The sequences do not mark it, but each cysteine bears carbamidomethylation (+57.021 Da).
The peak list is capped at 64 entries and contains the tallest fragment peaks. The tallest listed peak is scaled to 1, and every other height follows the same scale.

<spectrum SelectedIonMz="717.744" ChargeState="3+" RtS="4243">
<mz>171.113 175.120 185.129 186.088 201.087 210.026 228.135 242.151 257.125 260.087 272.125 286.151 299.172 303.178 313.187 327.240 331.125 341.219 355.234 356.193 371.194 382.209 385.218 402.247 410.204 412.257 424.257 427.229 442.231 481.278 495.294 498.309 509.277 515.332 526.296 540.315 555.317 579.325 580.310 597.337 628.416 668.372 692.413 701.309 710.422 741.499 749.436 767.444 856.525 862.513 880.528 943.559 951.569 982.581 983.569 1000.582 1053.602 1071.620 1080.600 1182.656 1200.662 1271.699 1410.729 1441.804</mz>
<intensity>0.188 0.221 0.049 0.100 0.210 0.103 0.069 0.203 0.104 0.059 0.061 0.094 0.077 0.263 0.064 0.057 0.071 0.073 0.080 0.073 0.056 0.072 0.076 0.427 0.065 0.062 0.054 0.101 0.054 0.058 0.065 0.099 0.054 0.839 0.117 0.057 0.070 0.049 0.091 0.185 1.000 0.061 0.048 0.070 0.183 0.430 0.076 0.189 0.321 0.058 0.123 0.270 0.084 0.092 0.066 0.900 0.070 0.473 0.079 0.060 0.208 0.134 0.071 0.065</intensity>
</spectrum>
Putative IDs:
1) GIGQAVAIGLAEAGSDIILVQR 99%
PTMs: none; Elemental formula: C94H163N27O30; Calculated monoisotopic mass: 2150.2059 Da; Intensity explained: 90%; Bond coverage: 20 of 21; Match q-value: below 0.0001
Fragment assignments: y1 (175.120) | y2 (303.178) | y3 (402.247) | y4 (515.332) | y5 (628.416) | y6 (741.499) | y7 (856.525) | y8 (943.559) | y9 (1000.582) | y10 (1071.620) | y11 (1200.662) | y12 (1271.699) | y14 (1441.804) | b2 (171.113) | b3 (228.135) | b4 (356.193) | b5 (427.229) | b6 (526.296) | b7 (597.337) | b8 (710.422) | b9 (767.444) | b10 (880.528) | b11 (951.569) | b12 (1080.600) | b16 (1410.729) | y2-NH3 (286.151) | y3-NH3 (385.218) | y4-NH3 (498.309) | y10-H2O (1053.602) | y11-H2O (1182.656) | b5-NH3 (410.204) | b6-NH3 (509.277) | b7-H2O (579.325) | b7-NH3 (580.310) | b8-H2O (692.413) | b9-H2O (749.436) | b10-H2O (862.513) | internal AI (185.129) | internal GQ (186.088) | internal AE (201.087) | internal AVA (242.151) | internal GQA (257.125) | internal GSD (260.087) | internal AEA (272.125) | internal IGQ (299.172) | internal AGSD (331.125) | internal LVQ (341.219) | internal AVAI (355.234) | internal GLAE (371.194)

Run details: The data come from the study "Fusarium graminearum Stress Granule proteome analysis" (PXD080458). organism=Fusarium graminearum. The peptides result from digestion with trypsin. Instrument used: Q Exactive.